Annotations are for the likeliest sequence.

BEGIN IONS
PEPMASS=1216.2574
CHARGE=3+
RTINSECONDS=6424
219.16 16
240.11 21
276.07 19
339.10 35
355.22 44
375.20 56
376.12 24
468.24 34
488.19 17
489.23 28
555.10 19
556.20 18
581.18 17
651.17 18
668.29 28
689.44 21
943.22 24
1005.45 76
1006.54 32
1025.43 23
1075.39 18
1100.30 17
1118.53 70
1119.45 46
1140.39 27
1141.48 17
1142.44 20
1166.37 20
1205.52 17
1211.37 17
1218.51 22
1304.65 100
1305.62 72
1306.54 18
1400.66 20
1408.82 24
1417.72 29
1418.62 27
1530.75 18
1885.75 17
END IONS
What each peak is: 276.07 (y2), 489.23 (y4), 689.44 (y6), 1005.45 (y9), 1118.53 (y10), 1304.65 (y12), 1417.72 (y13), 1530.75 (y14), 943.22 (y17^2), 488.19 (b4), 1025.43 (b8), 1140.39 (b9), 1400.66 (y13-17), 219.16 (a2), 375.20 (y3 or b3), 1006.54 (y9+i), 1119.45 (y10+i), 1141.48 (b9+i), 1305.62 (y12+i), 1418.62 (y13+i)
Potential peptides:
1) FVQIC[+47.9847]KEEDFM[+15.9949]QLSPQELISVISNDSLNVEK, 0.25
2) FVQIC[+47.9847]KEEDFMQLSP[+15.9949]QELISVISNDSLNVEK, 0.10
3) something unlisted, 0.65
Measured neutral mass: 3645.750 Da

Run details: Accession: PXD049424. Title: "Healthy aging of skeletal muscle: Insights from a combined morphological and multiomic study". organism=Homo sapiens. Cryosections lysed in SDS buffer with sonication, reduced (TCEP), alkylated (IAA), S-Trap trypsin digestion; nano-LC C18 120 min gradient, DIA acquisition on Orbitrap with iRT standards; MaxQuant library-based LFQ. The sample: material: skeletal muscle biopsy; clinical group: healthy (no neuromuscular disorder); extract: whole tissue protein lysate, tryptic digest. Cleavage enzyme: trypsin. Instrument: Orbitrap Fusion Lumos (fragmentation by HCD). Fragment m/z values are accurate only to about 0.5.